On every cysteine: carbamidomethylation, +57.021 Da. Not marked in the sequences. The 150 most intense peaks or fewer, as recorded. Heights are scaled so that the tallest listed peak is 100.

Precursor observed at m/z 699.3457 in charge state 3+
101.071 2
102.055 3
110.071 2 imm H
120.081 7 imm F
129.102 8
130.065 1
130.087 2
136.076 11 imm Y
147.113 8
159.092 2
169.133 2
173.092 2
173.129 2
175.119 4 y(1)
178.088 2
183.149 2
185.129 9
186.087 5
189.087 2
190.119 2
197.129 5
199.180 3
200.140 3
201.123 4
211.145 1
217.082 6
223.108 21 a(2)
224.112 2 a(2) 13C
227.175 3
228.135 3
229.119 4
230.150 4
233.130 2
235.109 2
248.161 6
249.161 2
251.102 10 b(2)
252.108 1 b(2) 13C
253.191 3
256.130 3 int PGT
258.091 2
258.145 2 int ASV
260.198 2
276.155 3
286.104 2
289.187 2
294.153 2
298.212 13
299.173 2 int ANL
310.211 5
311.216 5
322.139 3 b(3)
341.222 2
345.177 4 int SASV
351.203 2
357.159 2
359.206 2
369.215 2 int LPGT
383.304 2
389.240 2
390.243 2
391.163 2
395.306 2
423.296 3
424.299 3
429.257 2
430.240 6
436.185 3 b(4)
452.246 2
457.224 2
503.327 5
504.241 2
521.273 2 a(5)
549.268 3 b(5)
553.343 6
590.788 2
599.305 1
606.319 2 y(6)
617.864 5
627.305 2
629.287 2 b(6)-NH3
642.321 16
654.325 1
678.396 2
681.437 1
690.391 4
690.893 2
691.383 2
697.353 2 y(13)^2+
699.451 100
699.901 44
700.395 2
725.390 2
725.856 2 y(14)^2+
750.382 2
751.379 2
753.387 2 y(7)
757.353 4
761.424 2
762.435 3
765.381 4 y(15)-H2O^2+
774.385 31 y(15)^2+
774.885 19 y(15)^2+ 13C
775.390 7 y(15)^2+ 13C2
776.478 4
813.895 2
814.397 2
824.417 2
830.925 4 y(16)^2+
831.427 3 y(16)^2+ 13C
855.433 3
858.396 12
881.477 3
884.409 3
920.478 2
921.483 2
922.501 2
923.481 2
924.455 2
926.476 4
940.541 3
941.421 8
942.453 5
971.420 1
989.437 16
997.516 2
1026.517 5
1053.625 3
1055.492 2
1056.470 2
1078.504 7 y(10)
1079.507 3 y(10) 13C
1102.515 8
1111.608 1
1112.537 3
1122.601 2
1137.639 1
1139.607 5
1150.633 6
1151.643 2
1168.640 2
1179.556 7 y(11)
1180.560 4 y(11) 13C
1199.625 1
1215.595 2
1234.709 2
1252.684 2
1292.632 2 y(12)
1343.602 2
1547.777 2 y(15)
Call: SYANLPGTITHGMFSSASVR, 99%
Calculated mass: 2095.0157 Da
Matched intensity: 26%
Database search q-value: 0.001
Specificity: one end was not made by the enzyme

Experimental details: Proteins were digested with trypsin. Fragment ions were generated by HCD.